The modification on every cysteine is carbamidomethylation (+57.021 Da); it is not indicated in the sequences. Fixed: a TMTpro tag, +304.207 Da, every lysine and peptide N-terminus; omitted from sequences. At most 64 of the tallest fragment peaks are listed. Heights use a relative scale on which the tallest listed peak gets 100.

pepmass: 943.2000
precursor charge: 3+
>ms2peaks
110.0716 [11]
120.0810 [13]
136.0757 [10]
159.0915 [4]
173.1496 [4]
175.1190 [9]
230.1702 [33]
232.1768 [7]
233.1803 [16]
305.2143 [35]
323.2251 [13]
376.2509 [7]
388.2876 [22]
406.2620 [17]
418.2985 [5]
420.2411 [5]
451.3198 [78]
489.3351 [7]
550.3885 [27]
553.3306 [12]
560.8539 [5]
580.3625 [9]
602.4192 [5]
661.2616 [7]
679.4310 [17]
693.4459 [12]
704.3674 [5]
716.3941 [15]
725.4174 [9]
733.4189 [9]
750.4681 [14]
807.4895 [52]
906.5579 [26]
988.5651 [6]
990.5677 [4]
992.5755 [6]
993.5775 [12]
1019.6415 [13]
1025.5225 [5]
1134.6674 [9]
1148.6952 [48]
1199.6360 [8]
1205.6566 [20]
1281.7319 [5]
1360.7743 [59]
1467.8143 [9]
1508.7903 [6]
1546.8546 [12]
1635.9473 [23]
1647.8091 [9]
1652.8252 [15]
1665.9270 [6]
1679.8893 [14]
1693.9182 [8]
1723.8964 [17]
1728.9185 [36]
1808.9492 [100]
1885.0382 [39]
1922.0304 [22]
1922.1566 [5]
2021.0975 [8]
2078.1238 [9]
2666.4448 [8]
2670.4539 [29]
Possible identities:
- TFYKPDWFDIVGAEVK: 99%
Modified residues: only the fixed ones
Elemental formula: C117[13C]21H206N22[15N]6O34
Calculated monoisotopic mass: 2826.5778 Da
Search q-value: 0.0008
Protein match: Pyruvate dehydrogenase phosphatase regulatory subunit, mitochondrial (PDPR, A0A9F2R8W8)
Protein's organism: Python bivittatus
Ions assigned: imm(F) = 120.0810; imm(Y) = 136.0757; imm(W) = 159.0915; whole tag = 305.2143; b1 = 406.2620; y1 = 451.3198; y2 = 550.3885; b2 = 553.3306; int PDWFD = 661.2616; y3 = 679.4310; b3 = 716.3941; y4 = 750.4681; y5 = 807.4895; y6 = 906.5579; y7 = 1019.6415; y8 = 1134.6674; b4 = 1148.6952; y9 = 1281.7319; b6 = 1360.7743; y10 = 1467.8143; b7 = 1546.8546; a8 = 1665.9270; y12 = 1679.8893; b8 = 1693.9182; b9 = 1808.9492; b10 = 1922.0304; b11 = 2021.0975; b12 = 2078.1238

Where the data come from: The sample was prepared from Python bivittatus. Sample details: material: heart ventricle tissue; mixed: pooled feeding timepoints (TMT multiplex). The digest was prepared with trypsin. The instrument was Q Exactive HF-X. Fragments with a clear isotope pattern were recalculated as singly charged ions.